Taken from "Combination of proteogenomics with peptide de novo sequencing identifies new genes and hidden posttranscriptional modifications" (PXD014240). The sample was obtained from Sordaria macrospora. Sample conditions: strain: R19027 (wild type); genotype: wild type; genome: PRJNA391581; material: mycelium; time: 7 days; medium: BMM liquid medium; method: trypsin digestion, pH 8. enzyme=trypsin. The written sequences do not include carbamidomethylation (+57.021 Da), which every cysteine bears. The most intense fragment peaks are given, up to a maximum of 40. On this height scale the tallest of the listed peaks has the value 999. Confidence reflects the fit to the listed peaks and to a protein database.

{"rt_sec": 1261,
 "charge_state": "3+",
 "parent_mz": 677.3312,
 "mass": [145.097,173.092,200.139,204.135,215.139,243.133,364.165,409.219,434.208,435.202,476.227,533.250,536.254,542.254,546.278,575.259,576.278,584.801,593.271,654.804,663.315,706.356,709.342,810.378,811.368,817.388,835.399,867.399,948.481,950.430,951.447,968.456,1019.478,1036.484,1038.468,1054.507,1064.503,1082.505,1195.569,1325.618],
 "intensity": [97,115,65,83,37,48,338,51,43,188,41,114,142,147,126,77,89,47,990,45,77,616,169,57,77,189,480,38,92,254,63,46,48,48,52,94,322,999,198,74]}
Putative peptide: TAVHHYTGTNIELGTACGK, firm
Chemical formula: C86H136N26O29S
Calculated monoisotopic mass: 2028.9687 Da
Error: +1.5 ppm
Share of listed intensity explained: 82%
Bonds covered: 15 of 18
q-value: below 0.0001
From protein: Ribosomal protein eL8/eL30/eS12/Gadd45 domain-containing protein (SMACR_05515, A0A8S8ZXR1)
Protein's organism: Sordaria macrospora
Annotated peaks: a2+ at 145.10, b2+ at 173.09, y2+ at 204.14, int. IE-CO at 215.14, int. IE at 243.13, y3+ at 364.17, b4+ at 409.22, b8++ at 434.21, y4+ at 435.20, y5+ at 536.25, b5+ at 546.28, y6-H2O+ at 575.26, y6+ at 593.27, y7+ at 706.36, b6+ at 709.34, b7+ at 810.38, y8-H2O+ at 817.39, y8+ at 835.40, b8+ at 867.40, y9+ at 948.48, b9+ at 968.46, a10+ at 1054.51, b10-H2O+ at 1064.50, b10+ at 1082.51, b11+ at 1195.57